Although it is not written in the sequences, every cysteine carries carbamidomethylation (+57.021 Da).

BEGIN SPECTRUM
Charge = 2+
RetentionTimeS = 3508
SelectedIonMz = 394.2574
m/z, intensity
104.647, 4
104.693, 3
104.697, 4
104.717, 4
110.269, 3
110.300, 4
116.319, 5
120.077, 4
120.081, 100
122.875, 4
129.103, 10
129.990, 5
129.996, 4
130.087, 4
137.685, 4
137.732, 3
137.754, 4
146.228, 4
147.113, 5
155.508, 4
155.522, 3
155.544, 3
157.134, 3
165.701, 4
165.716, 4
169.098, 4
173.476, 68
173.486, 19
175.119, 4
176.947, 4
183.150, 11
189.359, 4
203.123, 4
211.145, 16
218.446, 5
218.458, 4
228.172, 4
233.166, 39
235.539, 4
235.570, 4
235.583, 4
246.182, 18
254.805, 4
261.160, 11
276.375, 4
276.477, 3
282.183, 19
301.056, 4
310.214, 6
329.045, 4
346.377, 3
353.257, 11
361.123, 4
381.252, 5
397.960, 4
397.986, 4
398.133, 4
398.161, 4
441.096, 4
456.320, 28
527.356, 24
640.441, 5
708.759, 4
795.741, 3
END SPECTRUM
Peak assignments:
147.113: y1 +K
246.182: y2 +V
456.320: y4 +PL
527.356: y5 +A
640.441: y6 +L
261.160: b2 +FL
129.103: y1-H2O
130.087: y1-NH3
228.172: y2-H2O
233.166: a2
169.098: int. AP
183.150: int. PL-CO
211.145: int. PL
282.183: int. LAP
310.214: int. PLV
381.252: int. APLV
120.081: F immonium
Peptide matches:
1. FLAPLVK (prob. 0.98)
Molecular formula: C40H66N8O8
Theoretical neutral mass: 786.5004 Da
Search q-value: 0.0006
Source protein: L-lactate permease (DVU_3026, Q726T0)

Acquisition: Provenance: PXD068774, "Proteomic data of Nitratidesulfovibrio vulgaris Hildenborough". Source species: Nitratidesulfovibrio vulgaris str. Hildenborough. Conditions of this sample: strain: Hildenborough DSM 644; material: whole cell pellet; treatment: no sulfamethoxazole; dose: 0 µM; medium: hydrogen, acetate, sulfate; time: day 31, late stationary phase; extract: tryptic digest of crude extract. Proteins were subjected to digestion with trypsin. Mass spectrometer: Orbitrap Fusion. Fragmentation method: HCD.